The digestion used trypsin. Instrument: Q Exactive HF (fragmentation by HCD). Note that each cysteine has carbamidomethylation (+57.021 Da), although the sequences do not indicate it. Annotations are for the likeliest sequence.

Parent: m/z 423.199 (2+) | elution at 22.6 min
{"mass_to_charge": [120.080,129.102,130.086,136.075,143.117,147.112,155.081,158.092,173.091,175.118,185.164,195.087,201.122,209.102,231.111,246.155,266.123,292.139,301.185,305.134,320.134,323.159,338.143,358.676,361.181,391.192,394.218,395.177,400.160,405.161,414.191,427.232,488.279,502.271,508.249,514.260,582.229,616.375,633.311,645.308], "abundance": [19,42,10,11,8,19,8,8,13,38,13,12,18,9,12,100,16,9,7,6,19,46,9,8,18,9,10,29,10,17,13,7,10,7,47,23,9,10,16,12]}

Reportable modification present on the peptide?
No, none.

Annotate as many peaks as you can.
175.118	y1+ +R
246.155	y2+ +A
361.181	y3+ +D
508.249	y4+ +F
645.308	y5+ +H
323.159	y5++
358.676	y6++ +A
338.143	b3+ +EAH
158.092	y1-NH3+
320.134	b3-H2O+
582.229	b5-H2O+
173.091	a2+
414.191	precursor-H2O++
209.102	AH internal
400.160	HFD internal
120.080	imm(F)

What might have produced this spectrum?
EAHFDAR
Est. probability: 99%

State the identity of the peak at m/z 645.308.
The peak at m/z 645.308 belongs to y5+, i.e. the last 5 residues (HFDAR), charge 1+.